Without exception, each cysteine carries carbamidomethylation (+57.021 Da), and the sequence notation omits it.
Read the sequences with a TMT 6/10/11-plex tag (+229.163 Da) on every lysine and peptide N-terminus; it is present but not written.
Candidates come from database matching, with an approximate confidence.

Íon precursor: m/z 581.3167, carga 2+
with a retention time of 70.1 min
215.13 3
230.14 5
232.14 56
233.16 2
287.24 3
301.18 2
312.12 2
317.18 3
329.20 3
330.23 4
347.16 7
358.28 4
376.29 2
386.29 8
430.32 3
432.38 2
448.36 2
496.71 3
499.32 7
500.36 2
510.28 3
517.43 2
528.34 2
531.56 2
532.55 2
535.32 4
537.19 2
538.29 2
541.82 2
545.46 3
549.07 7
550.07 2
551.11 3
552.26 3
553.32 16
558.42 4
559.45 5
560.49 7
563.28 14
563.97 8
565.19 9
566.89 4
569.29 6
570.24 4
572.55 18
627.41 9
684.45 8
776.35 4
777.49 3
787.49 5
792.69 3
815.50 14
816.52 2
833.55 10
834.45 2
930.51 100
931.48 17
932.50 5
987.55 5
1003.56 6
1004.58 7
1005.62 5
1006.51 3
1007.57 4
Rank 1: GVLQGMN[Deamidated]GR
Certainty: almost certain, 99%
Modified residues: deamidation on N7 | Calculated monoisotopic mass: 1160.6175 Da | Explained intensity: 61% | Cleavages seen: 8 of 8 | Source protein: EMILIN-1 (Emilin1, Q99K41) | Position in protein: 199-207 | Observed mass: 1160.619 Da | Stretches of unproven order: none
Assignments: b7 at 930.51; y2 at 232.14; p-H2O++ at 572.55; b7 iso1 at 931.48; b6 at 815.50; b4 at 627.41; b2 at 386.29; b5 at 684.45; b3 at 499.32; y3 at 347.16; b8 at 987.55; a6 at 787.49; y7 at 776.35; y5 at 535.32; y3-NH3 at 330.23; a2 at 358.28; y3-H2O at 329.20; y2-NH3 at 215.13; b1 at 287.24; b3 iso1 at 500.36; b6 iso1 at 816.52

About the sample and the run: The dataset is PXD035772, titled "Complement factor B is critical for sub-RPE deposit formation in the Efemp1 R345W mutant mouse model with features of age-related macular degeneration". Sample source (organism): Mus musculus. The digest was prepared with trypsin. Fragmentation was carried out by CID, with Orbitrap Fusion Lumos as the instrument. MS2 resolution: low (0.5 m/z tolerance).